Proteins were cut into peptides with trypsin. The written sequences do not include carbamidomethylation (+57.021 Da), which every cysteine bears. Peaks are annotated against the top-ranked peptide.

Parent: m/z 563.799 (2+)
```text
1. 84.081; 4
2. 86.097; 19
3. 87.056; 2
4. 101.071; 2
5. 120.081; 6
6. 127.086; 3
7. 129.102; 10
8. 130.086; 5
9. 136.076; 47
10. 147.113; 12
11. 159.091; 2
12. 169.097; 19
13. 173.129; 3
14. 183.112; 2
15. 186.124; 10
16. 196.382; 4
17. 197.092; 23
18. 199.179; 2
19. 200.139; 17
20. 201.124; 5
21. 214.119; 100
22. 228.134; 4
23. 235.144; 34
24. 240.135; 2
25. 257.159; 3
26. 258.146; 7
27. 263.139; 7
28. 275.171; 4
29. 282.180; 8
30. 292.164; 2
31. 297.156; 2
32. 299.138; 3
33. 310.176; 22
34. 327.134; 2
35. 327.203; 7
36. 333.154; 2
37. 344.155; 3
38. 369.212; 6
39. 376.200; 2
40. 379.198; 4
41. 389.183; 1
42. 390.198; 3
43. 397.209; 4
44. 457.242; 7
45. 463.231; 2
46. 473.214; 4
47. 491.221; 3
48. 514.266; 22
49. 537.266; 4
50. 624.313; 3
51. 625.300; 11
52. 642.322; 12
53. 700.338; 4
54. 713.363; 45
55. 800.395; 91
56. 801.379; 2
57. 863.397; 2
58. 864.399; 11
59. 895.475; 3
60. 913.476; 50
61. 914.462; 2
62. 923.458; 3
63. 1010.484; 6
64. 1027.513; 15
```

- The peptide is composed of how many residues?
  A total of 10 residues.

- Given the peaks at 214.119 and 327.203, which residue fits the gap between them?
  The two peaks differ by 113.084; this matches leucine or isoleucine (L/I), residue mass 113.084.

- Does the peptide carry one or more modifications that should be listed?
  No, none to report.

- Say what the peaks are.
  y1 +K 147.11, y2 +Y 310.18, y3 +F 457.24, y4 +G 514.27, y5 +Q 642.32, y6 +A 713.36, y7 +S 800.40, y8 +L 913.48, y9 +N 1027.51, b2 +VN 214.12, b3 +L 327.20, y1-H2O 129.10, y1-NH3 130.09, y2-H2O 292.16, y5-NH3 625.30, y8-H2O 895.48, y9-NH3 1010.48, b2-NH3 197.09, b4-NH3 397.21, a2 186.12, int LS-CO 173.13, int LS-H2O 183.11, int NL-CO 200.14, int LS 201.12, int NL 228.13, int QGF 333.15, int SAQG 344.16, Imm-K-NH3 84.08, Imm-L/I 86.10, Imm-N 87.06, Imm-Q 101.07, Imm-F 120.08, Imm-Y 136.08

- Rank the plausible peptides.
  VNLSAQGFYK
Certainty: 99%

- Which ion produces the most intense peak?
  m/z 214.119 = b2; the first 2 residues (VN), charge 1+.